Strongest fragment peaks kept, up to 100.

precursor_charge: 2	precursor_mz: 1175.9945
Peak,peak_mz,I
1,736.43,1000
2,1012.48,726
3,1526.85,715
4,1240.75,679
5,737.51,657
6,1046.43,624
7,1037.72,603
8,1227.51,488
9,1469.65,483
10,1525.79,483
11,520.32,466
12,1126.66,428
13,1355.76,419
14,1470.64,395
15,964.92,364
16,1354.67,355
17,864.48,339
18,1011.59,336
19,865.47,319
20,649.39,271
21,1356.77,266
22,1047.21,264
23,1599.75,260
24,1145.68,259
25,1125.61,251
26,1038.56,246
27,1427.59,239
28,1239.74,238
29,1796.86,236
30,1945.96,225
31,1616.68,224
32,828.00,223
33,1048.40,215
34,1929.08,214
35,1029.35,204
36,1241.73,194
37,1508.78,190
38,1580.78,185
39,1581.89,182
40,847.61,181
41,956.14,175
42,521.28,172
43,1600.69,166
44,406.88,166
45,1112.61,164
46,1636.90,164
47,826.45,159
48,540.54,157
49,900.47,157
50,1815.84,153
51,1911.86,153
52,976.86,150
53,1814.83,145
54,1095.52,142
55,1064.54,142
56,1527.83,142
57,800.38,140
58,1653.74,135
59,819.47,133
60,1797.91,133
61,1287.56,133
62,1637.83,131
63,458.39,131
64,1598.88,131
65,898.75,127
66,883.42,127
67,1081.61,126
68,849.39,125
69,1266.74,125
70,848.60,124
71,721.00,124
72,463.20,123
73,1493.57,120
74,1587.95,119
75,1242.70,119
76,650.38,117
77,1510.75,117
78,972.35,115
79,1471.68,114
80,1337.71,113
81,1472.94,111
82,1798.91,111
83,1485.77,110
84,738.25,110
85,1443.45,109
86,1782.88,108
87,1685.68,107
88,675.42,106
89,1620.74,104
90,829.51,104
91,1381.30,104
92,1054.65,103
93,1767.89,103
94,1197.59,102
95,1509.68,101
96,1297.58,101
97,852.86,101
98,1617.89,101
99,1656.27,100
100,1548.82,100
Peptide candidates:
  FIYGGC(cam)QGNN(deam)NNFQSENVC(cam)K: 0.75
  FIYGGC(cam)QGNNN(deam)NFQSENVC(cam)K: 0.10
  FIYGGC(cam)QGNNNN(deam)FQSENVC(cam)K: 0.05
These differ only in where the modification sits.
Peak identities (first sequence): y4 = 520.32 | y4+i = 521.28 | y5 = 649.39 | y5+i = 650.38 | y6 = 736.43 | b7 = 826.45 | y7 = 864.48 | b8 = 883.42 | y8 = 1011.59 | b10-NH3 = 1095.52 | b10 = 1112.61 | y9 = 1125.61 | y10 = 1239.74 | y11 = 1354.67 | b13-H2O = 1469.65 | b13-H2O+i = 1470.64 | y13 = 1525.79 | y14 = 1653.74 | b15-NH3 = 1685.68 | b16-NH3 = 1814.83 | b16-NH3+i = 1815.84 | b17 = 1945.96

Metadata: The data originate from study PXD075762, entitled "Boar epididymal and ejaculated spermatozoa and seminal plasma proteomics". Source species: Sus scrofa domesticus. Experimental condition: strain: Pietrain; material: epididymal spermatozoa; health: mature fertile; fraction: gel band 18; extract: SDS extraction, SDS-PAGE in-gel tryptic digest. The protease here was trypsin. Data were collected with CID fragmentation on LTQ Orbitrap Velos. Fragment m/z values are accurate only to about 0.5.